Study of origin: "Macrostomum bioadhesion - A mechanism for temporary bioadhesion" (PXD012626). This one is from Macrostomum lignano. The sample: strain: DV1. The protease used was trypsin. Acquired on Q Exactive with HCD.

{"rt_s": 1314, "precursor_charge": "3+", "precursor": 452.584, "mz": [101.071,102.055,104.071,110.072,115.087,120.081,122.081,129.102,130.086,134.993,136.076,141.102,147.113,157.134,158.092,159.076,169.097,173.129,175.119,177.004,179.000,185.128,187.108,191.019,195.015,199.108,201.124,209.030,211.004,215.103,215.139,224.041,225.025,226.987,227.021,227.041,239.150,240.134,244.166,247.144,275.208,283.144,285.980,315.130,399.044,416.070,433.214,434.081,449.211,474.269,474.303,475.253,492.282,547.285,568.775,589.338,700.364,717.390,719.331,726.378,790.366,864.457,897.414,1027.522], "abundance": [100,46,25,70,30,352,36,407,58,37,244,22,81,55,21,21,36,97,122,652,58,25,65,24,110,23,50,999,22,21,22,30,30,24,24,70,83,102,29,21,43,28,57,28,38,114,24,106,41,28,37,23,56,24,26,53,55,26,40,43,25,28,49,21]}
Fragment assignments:
101.071 imm(Q)
120.081 imm(F)
129.102 y1-H2O+
130.086 y1-NH3+
136.076 imm(Y)
147.113 y1+
199.108 b2-NH3+
275.208 y2+
315.130 int QDA
474.269 b4-H2O+
474.303 y4+
475.253 b4-NH3+
492.282 b4+
700.364 y6-NH3+
717.390 y6+
864.457 y7+
1027.522 y8+
Best candidate: KSIYFQDAQKK - confident
Theoretical neutral mass: 1354.7245 Da; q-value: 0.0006; Measured neutral mass: 1354.730 Da; Residues the ladder does not order: K1-I3, Q6-D7, A8-Q9